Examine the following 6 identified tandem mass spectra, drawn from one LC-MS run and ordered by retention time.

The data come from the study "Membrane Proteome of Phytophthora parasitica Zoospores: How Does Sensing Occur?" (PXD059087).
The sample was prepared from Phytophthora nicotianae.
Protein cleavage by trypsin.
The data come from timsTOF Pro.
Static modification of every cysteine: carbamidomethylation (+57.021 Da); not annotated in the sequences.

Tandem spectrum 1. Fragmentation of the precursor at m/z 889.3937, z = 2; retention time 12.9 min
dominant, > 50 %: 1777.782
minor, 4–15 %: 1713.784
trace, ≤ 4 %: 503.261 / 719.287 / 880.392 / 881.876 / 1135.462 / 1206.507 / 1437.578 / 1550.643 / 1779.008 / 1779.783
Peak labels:
- 503.261: y5+
- 1135.462: y10+
- 1206.507: y11+
- 1437.578: y13+
- 719.287: y13++
- 1550.643: y14+
- 880.392: prec-H2O++
- 1777.782: prec+
Rank 1: NLLACASCTM(ox)HGAEAR - fairly high
Modified residues: oxidation on M10
Theoretical neutral mass: 1776.7706 Da

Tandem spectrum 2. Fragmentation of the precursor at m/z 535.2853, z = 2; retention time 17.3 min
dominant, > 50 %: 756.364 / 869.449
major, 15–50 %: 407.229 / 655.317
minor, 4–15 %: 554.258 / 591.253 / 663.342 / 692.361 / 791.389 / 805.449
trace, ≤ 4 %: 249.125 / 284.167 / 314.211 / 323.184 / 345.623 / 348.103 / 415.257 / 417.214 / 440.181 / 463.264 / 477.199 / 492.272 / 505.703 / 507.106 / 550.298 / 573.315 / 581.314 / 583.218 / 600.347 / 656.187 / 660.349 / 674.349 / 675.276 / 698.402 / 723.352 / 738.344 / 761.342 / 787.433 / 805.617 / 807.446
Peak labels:
- 407.229: y3+
- 655.317: y5+
- 756.364: y6+
- 869.449: y7+
- 314.211: b3+
- 415.257: b4+
- 663.342: b6+
- 692.361: y6-CH4SO+
- 805.449: y7-CH4SO+
Rank 1: SLITTM(ox)PYK - high
Modified residues: oxidation on M6
Theoretical neutral mass: 1068.5525 Da

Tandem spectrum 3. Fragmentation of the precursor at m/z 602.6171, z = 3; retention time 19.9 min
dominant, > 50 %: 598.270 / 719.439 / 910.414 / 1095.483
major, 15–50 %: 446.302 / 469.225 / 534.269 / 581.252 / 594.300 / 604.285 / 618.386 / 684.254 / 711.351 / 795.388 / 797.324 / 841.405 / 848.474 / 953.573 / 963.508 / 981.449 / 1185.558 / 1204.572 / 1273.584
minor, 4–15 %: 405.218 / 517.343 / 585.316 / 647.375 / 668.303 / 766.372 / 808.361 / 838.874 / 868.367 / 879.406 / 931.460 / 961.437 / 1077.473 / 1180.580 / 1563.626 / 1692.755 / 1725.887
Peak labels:
- 469.225: y3+
- 598.270: y4+
- 711.351: y5+
- 1692.755: y14+
- 795.388: b7+
- 910.414: b8+
- 981.449: b9+
- 1095.483: b10+
- 534.269: y4-CH4SO+
- 808.361: y6-NH3+
- 879.406: y7-NH3+
- 1077.473: b10-H2O+
Rank 1: ILAHECADANLEFM(ox)R - high
Modified residues: oxidation on M14
Theoretical neutral mass: 1804.8236 Da
Probably co-isolated: ELDETTAVLSK/2 at m/z 603.32, with y4+ 446.302, y6+ 618.386, y8+ 848.474, y9+ 963.508

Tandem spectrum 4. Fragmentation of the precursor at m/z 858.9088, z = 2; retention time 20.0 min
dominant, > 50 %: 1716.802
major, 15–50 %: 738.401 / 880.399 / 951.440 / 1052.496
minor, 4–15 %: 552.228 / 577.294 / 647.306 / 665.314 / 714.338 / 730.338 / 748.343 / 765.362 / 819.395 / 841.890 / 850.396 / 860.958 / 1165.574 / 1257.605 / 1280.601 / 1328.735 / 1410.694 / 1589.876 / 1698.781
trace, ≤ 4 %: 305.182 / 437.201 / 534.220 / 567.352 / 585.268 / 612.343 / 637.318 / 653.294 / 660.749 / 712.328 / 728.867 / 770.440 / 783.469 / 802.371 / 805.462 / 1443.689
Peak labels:
- 305.182: y3+
- 577.294: y6+
- 765.362: y8+
- 880.399: y9+
- 951.440: y10+
- 1052.496: y11+
- 1165.574: y12+
- 1280.601: y13+
- 714.338: y14++
- 437.201: b4+
- 552.228: b5+
- 665.314: b6+
- 534.220: b5-H2O+
- 647.306: b6-H2O+
- 748.343: b7-H2O+
- 819.395: b8-H2O+
- 637.318: a6+
- 850.396: prec-NH3++
- 1716.802: prec+
Rank 1: TSTFDLTADSTSNASAK - high
Modified residues: none
Theoretical neutral mass: 1715.7850 Da

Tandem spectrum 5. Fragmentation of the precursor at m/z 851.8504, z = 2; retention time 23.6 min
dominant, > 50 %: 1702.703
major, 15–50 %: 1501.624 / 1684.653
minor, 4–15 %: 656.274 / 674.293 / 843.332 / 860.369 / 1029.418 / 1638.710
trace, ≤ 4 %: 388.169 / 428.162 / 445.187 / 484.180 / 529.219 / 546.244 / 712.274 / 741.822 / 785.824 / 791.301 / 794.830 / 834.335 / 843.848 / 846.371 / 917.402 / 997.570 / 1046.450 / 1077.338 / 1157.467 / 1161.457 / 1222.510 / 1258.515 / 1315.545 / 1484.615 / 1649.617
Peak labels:
- 843.332: y7+
- 1029.418: y8+
- 1157.467: y9+
- 1258.515: y10+
- 1315.545: y11+
- 1501.624: y12+
- 794.830: y13++
- 388.169: b3+
- 445.187: b4+
- 546.244: b5+
- 674.293: b6+
- 860.369: b7+
- 917.402: b8+
- 1046.450: b9+
- 1161.457: b10+
- 1484.615: y12-NH3+
- 785.824: y13-H2O++
- 428.162: b4-NH3+
- 656.274: b6-H2O+
- 1702.703: prec+
Rank 1: NSWGTQWGEDGYM(ox)R - high
Modified residues: oxidation on M13
Theoretical neutral mass: 1701.6842 Da

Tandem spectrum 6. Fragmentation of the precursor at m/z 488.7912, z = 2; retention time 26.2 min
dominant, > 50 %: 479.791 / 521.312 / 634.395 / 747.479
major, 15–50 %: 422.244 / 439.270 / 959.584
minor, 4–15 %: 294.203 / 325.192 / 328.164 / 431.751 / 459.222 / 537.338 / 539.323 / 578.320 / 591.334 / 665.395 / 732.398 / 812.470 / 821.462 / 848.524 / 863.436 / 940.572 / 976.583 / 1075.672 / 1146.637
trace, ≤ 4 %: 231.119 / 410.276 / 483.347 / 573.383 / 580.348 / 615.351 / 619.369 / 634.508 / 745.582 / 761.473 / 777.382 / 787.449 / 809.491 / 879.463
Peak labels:
- 422.244: y4+
- 521.312: y5+
- 634.395: y6+
- 747.479: y7+
- 848.524: y8+
- 325.192: b3-H2O+
- 537.338: b5-H2O+
- 665.395: b7-H2O+
- 812.470: b8-H2O+
- 479.791: prec-H2O++
- 976.583: prec+
Rank 1: QTILVAGFK - fairly high
Modified residues: none
Theoretical neutral mass: 975.5753 Da